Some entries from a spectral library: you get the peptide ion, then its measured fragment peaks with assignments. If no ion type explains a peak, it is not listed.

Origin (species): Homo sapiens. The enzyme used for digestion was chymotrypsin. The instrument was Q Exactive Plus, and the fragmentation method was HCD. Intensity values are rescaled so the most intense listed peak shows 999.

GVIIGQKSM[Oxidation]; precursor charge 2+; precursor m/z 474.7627
101.071 -> 74 <imm(Q)>
129.102 -> 906 <a2>
157.097 -> 253 <b2>
166.053 -> 21 <y1>
171.112 -> 39 <IG internal>
186.087 -> 61 <GQ internal>
199.180 -> 339 <II-CO internal>
227.175 -> 115 <II internal>
253.086 -> 91 <y2>
270.181 -> 482 <b3>
299.172 -> 82 <IGQ internal>
314.182 -> 85 <GQK internal>
317.182 -> 22 <y3-CH4SO>
340.175 -> 46 <y6^2>
381.180 -> 247 <y3>
401.213 -> 89 <GQKS internal>
427.265 -> 55 <IGQK internal>
491.227 -> 34 <y4-H2O>
492.212 -> 30 <y4-NH3>
502.261 -> 80 <y5-CH4SO>
509.239 -> 77 <y4>
548.252 -> 42 <y5-H2O>
549.227 -> 29 <y5-NH3>
566.259 -> 999 <y5>
615.350 -> 94 <y6-CH4SO>
679.344 -> 494 <y6>
728.426 -> 22 <y7-CH4SO>
Conf.: 99%

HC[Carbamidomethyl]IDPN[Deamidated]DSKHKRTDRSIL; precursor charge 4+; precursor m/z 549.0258
110.071 -> 797 <imm(H)>
173.128 -> 139 <SI-CO internal>
201.124 -> 68 <SI internal>
213.086 -> 80 <DP internal>
298.096 -> 347 <b2>
411.181 -> 99 <b3>
447.596 -> 313 <y11^3>
485.938 -> 196 <y12^3>
494.801 -> 70 <y8^2>
524.283 -> 69 <y13^3>
526.206 -> 999 <b4>
544.523 -> 86 <precursor-H2O^4>
544.776 -> 127 <precursor-H2O^4 M+1>
556.631 -> 988 <y14^3>
563.328 -> 249 <y9^2>
670.892 -> 326 <y11^2>
728.403 -> 349 <y12^2>
776.909 -> 109 <y13-H2O^2>
777.413 -> 144 <y13-H2O^2 M+1>
785.916 -> 505 <y13^2>
834.445 -> 272 <y14^2>
853.315 -> 68 <b7>
Conf.: 98%

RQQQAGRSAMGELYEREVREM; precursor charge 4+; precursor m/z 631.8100
104.053 -> 142 <imm(M)>
136.076 -> 552 <imm(Y)>
150.058 -> 175 <y1>
410.212 -> 228 <y6^2>
413.226 -> 251 <b3>
534.274 -> 209 <y4>
586.289 -> 149 <b11^2>
612.806 -> 569 <y9^2>
621.303 -> 219 <b16^3>
627.555 -> 918 <precursor-NH3^4>
627.804 -> 937 <precursor-NH3^4 M+1>
650.812 -> 999 <b12^2>
664.318 -> 303 <b17^3>
705.837 -> 178 <y11^2>
707.352 -> 339 <b13^2>
771.350 -> 122 <y12^2>
790.044 -> 189 <y20^3>
850.394 -> 293 <y14^2>
853.412 -> 136 <b15^2>
931.440 -> 132 <b16^2>
Conf.: 99%

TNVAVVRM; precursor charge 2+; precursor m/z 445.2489
143.117 -> 31 <VA-CO internal>
171.113 -> 40 <VA internal>
186.123 -> 66 <NV-CO internal>
188.103 -> 69 <a2>
198.087 -> 53 <b2-H2O>
199.071 -> 70 <b2-NH3>
214.118 -> 29 <NV internal>
216.097 -> 999 <b2>
289.131 -> 32 <y2-NH3>
297.154 -> 27 <b3-H2O>
298.138 -> 61 <b3-NH3>
306.158 -> 55 <y2>
315.165 -> 126 <b3>
369.178 -> 60 <b4-NH3>
388.203 -> 32 <y3-NH3>
405.227 -> 203 <y3>
504.295 -> 538 <y4>
575.332 -> 965 <y5>
674.400 -> 620 <y6>
Conf.: 99%

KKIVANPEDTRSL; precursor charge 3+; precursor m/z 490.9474
102.055 -> 129 <imm(E)>
129.102 -> 444 <b2^2>
199.107 -> 154 <PE-CO internal>
227.102 -> 157 <PE internal>
257.198 -> 53 <b2>
319.204 -> 76 <b6-NH3^2>
342.131 -> 115 <PED internal>
400.201 -> 197 <y7-H2O^2>
409.206 -> 999 <y7^2>
469.350 -> 82 <b4>
476.282 -> 465 <y4>
540.387 -> 256 <b5>
591.310 -> 672 <y5>
637.404 -> 144 <b6-NH3>
654.431 -> 262 <b6>
702.343 -> 135 <y6-H2O>
720.352 -> 331 <y6>
817.404 -> 577 <y7>
Conf.: 99%